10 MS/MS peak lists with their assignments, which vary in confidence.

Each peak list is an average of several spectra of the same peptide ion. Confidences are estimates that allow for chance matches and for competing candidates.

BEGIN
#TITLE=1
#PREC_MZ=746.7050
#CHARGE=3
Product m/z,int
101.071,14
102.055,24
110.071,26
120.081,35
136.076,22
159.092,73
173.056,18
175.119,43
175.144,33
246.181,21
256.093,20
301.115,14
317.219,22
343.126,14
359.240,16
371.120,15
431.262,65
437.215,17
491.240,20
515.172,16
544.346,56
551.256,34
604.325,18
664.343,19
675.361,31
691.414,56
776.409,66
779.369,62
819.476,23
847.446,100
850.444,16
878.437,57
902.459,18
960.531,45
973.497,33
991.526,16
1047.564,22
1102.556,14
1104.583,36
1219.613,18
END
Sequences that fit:
1. SMPVGFKNGTDGSLATAINAMR | 90%
PTMs: none
Interpreted peaks:
120.081	F immonium
175.119	y1+
491.240	y4+
604.325	y5+
675.361	y6+
776.409	y7+
847.446	y8+
960.531	y9+
1047.564	y10+
1104.583	y11+
1219.613	y12+

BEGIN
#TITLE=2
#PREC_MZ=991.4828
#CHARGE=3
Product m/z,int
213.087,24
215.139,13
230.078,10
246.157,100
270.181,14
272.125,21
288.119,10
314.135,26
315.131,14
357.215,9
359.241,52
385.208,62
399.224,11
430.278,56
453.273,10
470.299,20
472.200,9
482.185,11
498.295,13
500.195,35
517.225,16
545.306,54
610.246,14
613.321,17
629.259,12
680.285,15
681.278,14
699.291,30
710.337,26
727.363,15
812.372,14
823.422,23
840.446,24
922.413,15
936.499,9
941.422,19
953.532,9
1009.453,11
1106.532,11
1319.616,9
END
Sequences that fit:
1. LGVDIDNLLCSQPDTGEQALEICDALAR | 90%
PTMs: none
Interpreted peaks:
213.087	int. PD
230.078	int. DN
246.157	y2+
270.181	b3+
272.125	int. GVD
288.119	int. TGE
314.135	int. PDT
315.131	int. GEQ
357.215	a4+
359.241	y3+
385.208	b4+
430.278	y4+
470.299	a5+
498.295	b5+
500.195	int. PDTGE
545.306	y5+
613.321	b6+
710.337	b7-NH3+
727.363	b7+
823.422	b8-NH3+
840.446	b8+
936.499	b9-NH3+
953.532	b9+

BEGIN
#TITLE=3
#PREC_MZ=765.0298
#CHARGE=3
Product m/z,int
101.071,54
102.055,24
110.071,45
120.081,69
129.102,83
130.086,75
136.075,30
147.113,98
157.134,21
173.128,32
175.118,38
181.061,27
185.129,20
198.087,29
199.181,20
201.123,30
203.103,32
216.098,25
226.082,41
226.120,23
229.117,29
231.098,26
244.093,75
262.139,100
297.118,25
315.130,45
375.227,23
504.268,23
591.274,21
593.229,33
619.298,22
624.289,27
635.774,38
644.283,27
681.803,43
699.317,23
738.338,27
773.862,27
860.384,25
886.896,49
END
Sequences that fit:
1. QDAIDAVEQHGIVFIDEIDK with a potassium ion in place of a proton (+37.956 Da); the site is not settled | 90%
Interpreted peaks:
101.071	a1+
102.055	E immonium
110.071	H immonium
120.081	F immonium
129.102	y1-H2O+
130.086	y1-NH3+
147.113	y1+
157.134	int. AI-CO
185.129	int. AI
201.123	int. ID-CO
216.098	a2+
226.082	b2-H2O+
229.117	int. ID
244.093	b2+
262.139	y2+
297.118	b3-H2O+
315.130	b3+
375.227	y3+
504.268	y4+
593.229	b11-NH3++
619.298	y5+
886.896	b16-NH3++

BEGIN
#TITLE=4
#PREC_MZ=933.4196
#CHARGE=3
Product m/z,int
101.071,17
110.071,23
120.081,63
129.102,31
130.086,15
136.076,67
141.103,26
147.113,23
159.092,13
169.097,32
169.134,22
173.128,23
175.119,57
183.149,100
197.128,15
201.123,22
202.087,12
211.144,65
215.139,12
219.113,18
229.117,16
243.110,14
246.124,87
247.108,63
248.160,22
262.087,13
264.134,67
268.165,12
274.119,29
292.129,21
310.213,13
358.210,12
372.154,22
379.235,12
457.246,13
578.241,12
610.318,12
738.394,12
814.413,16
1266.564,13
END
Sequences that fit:
1. QYPIVSIEDGLDESDWDGFAYQTK plus a sodium ion in place of a proton (+21.982 Da), site not determined | 60%
2. another sequence or form | 40%
Interpreted peaks:
101.071	a1+
120.081	F immonium
129.102	y1-H2O+
130.086	y1-NH3+
136.076	Y immonium
147.113	y1+
159.092	W immonium
248.160	y2+
264.134	a2+
274.119	b2-H2O+
292.129	b2+
310.213	int. PIV
358.210	y3-H2O+
372.154	b3-NH3+
610.318	y5+
814.413	y7+

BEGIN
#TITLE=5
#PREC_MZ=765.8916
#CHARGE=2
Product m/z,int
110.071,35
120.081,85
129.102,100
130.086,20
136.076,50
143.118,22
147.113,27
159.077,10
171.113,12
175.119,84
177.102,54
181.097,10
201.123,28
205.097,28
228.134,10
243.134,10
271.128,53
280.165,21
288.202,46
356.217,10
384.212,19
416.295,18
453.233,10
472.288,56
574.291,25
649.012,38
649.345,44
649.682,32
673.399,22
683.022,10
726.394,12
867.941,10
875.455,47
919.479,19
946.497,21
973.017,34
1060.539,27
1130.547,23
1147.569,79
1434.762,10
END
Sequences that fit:
1. [Formyl]-ELISNASDAADKLR | 99%
PTMs: formylation on the N-terminus
Interpreted peaks:
175.119	y1+
243.134	a2+
271.128	b2+
288.202	y2+
356.217	a3+
384.212	b3+
416.295	y3+
453.233	b4-H2O+
574.291	y11++
673.399	y6+
875.455	y8+
946.497	y9+
1060.539	y10+
1130.547	y11-NH3+
1147.569	y11+

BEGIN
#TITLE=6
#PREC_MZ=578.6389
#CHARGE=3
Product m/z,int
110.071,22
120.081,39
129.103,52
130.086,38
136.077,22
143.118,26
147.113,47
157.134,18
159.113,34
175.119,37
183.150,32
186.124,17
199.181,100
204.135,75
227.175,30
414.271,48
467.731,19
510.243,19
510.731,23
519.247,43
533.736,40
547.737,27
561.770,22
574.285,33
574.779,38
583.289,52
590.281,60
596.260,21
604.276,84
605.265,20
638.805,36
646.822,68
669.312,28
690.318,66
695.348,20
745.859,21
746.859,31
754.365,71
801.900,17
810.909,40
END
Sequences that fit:
1. ILGLGDQGIGGMGIPIGK, carrying a potassium ion in place of a proton (+37.956 Da) at an undetermined site | 90%
Interpreted peaks:
129.103	y1-H2O+
130.086	y1-NH3+
147.113	y1+
159.113	y3++
186.124	y2-H2O+
199.181	a2+
204.135	y2+
227.175	b2+
414.271	y4+
669.312	y14++
745.859	y16-NH3++
754.365	y16++
801.900	y17-H2O++
810.909	y17++

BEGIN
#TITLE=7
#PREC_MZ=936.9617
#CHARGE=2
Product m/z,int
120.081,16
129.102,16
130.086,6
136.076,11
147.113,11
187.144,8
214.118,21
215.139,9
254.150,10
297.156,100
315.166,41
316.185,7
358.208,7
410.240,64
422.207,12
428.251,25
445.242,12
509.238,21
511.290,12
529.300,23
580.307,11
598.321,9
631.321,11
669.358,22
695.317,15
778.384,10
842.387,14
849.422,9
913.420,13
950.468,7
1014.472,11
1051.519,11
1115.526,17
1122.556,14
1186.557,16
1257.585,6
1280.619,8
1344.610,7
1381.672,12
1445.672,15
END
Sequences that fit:
1. [Carbamyl]-GITITSAATTAFWSGM[Oxidation]AK | 99%
PTMs: carbamylation on the N-terminus and oxidation on M16
Interpreted peaks:
120.081	F immonium
129.102	y1-H2O+
130.086	y1-NH3+
147.113	y1+
187.144	int. IT-CO
214.118	b2+
215.139	int. IT
297.156	b3-H2O+
315.166	b3+
316.185	int. TIT
358.208	y4-CH4SO+
410.240	b4-H2O+
422.207	y4+
428.251	b4+
445.242	y5-CH4SO+
509.238	y5+
511.290	b5-H2O+
529.300	b5+
598.321	b6-H2O+
631.321	y6-CH4SO+
669.358	b7-H2O+
695.317	y6+
778.384	y7-CH4SO+
842.387	y7+
849.422	y8-CH4SO+
913.420	y8+
950.468	y9-CH4SO+
1014.472	y9+
1051.519	y10-CH4SO+
1115.526	y10+
1122.556	y11-CH4SO+
1186.557	y11+
1257.585	y12+
1280.619	y13-CH4SO+
1381.672	y14-CH4SO+
1445.672	y14+

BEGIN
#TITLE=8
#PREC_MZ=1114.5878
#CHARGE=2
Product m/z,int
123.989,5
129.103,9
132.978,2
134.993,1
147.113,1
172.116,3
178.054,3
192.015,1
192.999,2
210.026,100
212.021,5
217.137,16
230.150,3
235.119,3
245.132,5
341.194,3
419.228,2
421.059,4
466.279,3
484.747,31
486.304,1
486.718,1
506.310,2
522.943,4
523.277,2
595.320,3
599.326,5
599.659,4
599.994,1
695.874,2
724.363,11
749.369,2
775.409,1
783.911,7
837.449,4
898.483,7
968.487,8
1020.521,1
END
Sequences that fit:
1. FERTKPHVNVGTIGHVDHGK | 90%
PTMs: none
Interpreted peaks:
129.103	y1-H2O+
147.113	y1+
341.194	y3+
749.369	y7+
783.911	y15++
837.449	b15++
898.483	y17++
1020.521	y10+

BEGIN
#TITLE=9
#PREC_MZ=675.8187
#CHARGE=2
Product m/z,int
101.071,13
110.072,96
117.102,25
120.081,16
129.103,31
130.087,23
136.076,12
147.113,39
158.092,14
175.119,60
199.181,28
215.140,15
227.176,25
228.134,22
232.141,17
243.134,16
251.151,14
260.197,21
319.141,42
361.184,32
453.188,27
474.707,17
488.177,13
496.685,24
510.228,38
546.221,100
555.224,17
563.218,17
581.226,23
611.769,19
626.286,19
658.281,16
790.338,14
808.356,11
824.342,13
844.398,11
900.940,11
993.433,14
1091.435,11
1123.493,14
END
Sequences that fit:
1. VQGEIPENADLK plus a potassium ion in place of a proton (+37.956 Da), site not determined | 90%
Interpreted peaks:
101.071	Q immonium
129.103	y1-H2O+
130.087	y1-NH3+
147.113	y1+
228.134	b2+
260.197	y2+
626.286	y11++
824.342	y7+
1091.435	b10+
1123.493	y10+

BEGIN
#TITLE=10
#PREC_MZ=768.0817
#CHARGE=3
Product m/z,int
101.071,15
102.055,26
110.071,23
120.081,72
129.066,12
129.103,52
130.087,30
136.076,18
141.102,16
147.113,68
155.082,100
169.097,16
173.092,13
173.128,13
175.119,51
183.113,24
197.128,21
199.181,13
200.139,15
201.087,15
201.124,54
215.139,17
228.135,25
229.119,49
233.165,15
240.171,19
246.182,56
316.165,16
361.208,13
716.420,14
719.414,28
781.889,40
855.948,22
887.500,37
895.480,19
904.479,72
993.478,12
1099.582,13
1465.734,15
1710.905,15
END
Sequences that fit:
1. AGVPGIPPNSTLVFDVELLDVK + a sodium ion in place of a proton (+21.982 Da) (site open) | 90%
Interpreted peaks:
101.071	a2+
120.081	F immonium
129.066	b2+
129.103	y1-H2O+
130.087	y1-NH3+
147.113	y1+
200.139	a3+
228.135	b3+
246.182	y2+
361.208	y3+
855.948	y15++
895.480	y16-H2O++
904.479	y16++
1099.582	y9+
1710.905	y15+

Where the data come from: Origin (species): Escherichia coli. The fragments were produced by HCD.